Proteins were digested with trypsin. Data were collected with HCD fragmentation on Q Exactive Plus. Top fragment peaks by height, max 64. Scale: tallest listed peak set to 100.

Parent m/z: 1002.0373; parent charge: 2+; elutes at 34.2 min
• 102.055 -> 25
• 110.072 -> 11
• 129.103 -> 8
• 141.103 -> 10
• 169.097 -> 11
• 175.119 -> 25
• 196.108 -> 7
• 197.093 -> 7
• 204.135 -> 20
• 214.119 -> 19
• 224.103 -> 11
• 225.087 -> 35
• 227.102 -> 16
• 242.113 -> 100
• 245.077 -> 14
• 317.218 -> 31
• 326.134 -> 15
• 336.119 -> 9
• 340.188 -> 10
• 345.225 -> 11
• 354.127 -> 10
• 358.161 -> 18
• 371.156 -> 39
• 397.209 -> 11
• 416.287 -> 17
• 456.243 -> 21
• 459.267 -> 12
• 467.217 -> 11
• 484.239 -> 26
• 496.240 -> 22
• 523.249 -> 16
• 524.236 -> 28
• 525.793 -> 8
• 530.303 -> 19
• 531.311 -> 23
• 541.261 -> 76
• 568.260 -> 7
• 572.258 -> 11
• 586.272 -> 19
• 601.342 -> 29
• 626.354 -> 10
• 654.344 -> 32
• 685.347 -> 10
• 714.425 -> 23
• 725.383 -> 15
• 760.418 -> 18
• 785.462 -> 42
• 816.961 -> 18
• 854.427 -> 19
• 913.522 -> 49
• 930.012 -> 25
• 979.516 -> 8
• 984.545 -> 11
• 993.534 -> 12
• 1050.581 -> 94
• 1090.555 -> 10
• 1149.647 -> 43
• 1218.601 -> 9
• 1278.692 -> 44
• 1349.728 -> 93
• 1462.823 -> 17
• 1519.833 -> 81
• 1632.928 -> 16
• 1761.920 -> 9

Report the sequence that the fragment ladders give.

For the precursor at m/z 1002.0373 in charge state 2+, the neutral mass is 2002.060 Da.

y series, read from the C-terminus, beginning at water plus a proton (19.018):
y1 175.119: +156.101 = R
y3 345.225: +170.106 = a gap that could be A + V, or G + L/I
y4 459.267: +114.042 = N
y5 530.303: +71.036 = A
y6 601.342: +71.039 = A
y7 714.425: +113.083 = L/I
y8 785.462: +71.037 = A
y9 913.522: +128.060 = Q
y10 1050.581: +137.059 = H
y11 1149.647: +99.066 = V
y12 1278.692: +129.045 = E
y13 1349.728: +71.036 = A
y14 1462.823: +113.095 = L/I
y15 1519.833: +57.010 = G
y16 1632.928: +113.095 = L/I
How far from the last y ion to MH+? 370.14 = an unread stretch

b-ion ladder, read starting at the N-terminus, from a single proton (1.007):
b? 242.113: +241.106 = an unread stretch
b? 371.156: +129.043 = E
b? 484.239: +113.083 = L/I
b? 541.261: +57.022 = G
b? 654.344: +113.083 = L/I
b? 725.383: +71.039 = A
b? 854.427: +129.044 = E
b? 1090.555: +236.128 = a gap that could be H + V
b? 1218.601: +128.046 = Q

Combined: (241.106 Da)ELGLAEVHQALAAN(170.106 Da)R. These steps give only the mass of each gap. I and L are not distinguished.

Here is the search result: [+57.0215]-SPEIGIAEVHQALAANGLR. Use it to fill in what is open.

The gap of 241.106 is [+57.0215]-SP, calculated 241.106.
The gap of 170.106 is GL, calculated 170.106.
Calculated mass 2002.060 Da; observed 2002.060 Da.

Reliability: 0.85
Fragment matches: 102.06 imm. E, 110.07 imm. H, 175.12 y1, 214.12 a2, 224.10 b2-H2O, 227.10 int PE, 242.11 b2, 340.19 int PEI, 345.23 y3, 371.16 b3, 397.21 int PEIG, 456.24 a4, 459.27 y4, 484.24 b4, 523.25 b5-H2O, 525.79 y10++, 530.30 y5, 541.26 b5, 601.34 y6, 626.35 a6, 654.34 b6, 714.43 y7, 725.38 b7, 760.42 y15++, 785.46 y8, 816.96 y16++, 854.43 b8, 913.52 y9, 930.01 y18++, 1050.58 y10, 1090.56 b10, 1149.65 y11, 1218.60 b11, 1278.69 y12, 1349.73 y13, 1462.82 y14, 1519.83 y15, 1632.93 y16